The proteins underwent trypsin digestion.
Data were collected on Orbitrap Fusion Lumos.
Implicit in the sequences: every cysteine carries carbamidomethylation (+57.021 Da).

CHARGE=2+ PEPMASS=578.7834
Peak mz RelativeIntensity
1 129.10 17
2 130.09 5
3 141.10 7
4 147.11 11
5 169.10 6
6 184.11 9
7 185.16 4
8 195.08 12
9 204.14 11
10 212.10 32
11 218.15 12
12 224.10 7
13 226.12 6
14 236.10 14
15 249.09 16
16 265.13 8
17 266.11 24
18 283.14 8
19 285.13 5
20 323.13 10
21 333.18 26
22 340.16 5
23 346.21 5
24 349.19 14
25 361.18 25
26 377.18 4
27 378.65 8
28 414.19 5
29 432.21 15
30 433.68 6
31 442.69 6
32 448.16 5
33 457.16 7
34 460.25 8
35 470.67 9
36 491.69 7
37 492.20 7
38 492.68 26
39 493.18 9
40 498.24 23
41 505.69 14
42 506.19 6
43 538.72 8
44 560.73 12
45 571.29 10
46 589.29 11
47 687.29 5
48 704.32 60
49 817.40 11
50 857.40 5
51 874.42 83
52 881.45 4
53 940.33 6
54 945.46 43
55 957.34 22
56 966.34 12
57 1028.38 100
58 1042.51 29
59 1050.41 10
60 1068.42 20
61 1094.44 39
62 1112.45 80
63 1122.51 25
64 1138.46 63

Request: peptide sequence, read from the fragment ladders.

Precursor: m/z 578.7834; charge: 2+; neutral mass: 1155.552 Da.

y series from the C-terminal end, starting value H2O + H+ (19.018):
y1 147.11: +128.09 = K
y2 218.15: +71.04 = A
y3 346.21: +128.06 = Q
y4 460.25: +114.04 = N
y5 589.29: +129.04 = E
y6 704.32: +115.03 = D
y7 817.40: +113.08 = L/I
y8 874.42: +57.02 = G
y9 945.46: +71.04 = A
y10 1042.51: +97.05 = P
From the final y ion to the whole peptide (MH+): 114.05 = N

b series, N-terminal residue first, counted from a proton (1.007):
b2 212.10: +211.09 = tentatively N + P, order unknown
b3 283.14: +71.04 = A
b4 340.16: +57.02 = G

The matched peptide reads NPAGLDENQAK and has a calculated mass of 1155.552 Da. The ladders do not distinguish L from I.

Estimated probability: 0.99
Assigned peaks:
- y_1, 147.11
- y_2, 218.15
- y_3, 346.21
- y_4, 460.25
- y_5, 589.29
- y_6, 704.32
- y_7, 817.40
- y_8, 874.42
- y_9, 945.46
- y_10, 1042.51
- b_2, 212.10
- b_3, 283.14
- b_4, 340.16
- y_1-H2O, 129.10
- y_1-NH3, 130.09
- y_6-NH3, 687.29
- y_8-NH3, 857.40
- b_2-NH3, 195.08
- b_3-H2O, 265.13
- b_3-NH3, 266.11
- b_4-NH3, 323.13
- a_2, 184.11
- int. PAG, 226.12